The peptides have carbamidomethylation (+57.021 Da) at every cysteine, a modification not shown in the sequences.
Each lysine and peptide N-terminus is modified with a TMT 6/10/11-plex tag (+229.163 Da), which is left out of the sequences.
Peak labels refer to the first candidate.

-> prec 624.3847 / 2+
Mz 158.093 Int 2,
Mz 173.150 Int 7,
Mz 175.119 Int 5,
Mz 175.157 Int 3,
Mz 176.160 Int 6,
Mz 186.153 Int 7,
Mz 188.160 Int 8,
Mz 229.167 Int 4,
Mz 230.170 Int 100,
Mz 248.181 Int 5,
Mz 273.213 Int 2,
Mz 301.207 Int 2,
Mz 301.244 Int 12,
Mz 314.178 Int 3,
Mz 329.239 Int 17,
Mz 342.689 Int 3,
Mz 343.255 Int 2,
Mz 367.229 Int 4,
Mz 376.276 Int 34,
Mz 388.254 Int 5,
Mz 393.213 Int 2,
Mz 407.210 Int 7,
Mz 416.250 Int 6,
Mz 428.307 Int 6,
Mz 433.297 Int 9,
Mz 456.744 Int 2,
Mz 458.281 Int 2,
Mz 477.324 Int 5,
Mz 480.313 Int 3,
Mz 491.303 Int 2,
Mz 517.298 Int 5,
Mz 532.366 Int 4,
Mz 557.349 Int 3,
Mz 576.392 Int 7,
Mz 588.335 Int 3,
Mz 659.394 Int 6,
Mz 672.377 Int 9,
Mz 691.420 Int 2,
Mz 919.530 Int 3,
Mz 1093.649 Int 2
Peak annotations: 230.170 (intact tag); 301.244 (a1); 329.239 (b1); 376.276 (y1); 428.307 (b2); 477.324 (y2); 557.349 (b3); 576.392 (y3); 672.377 (b4); 691.420 (y4); 919.530 (y6)
Proposed sequence: VVEDVTK [secure, 99%]
Formula: C50[13C]8H100N10[15N]2O17; Precursor error: +0.8 ppm; Explained intensity: 62%; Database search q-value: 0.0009; Neutral mass: 1246.755 Da

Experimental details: This sample is of Emiliania huxleyi origin. Proteins were cut into peptides with trypsin. Fragmentation by HCD; spectra measured on Q Exactive HF.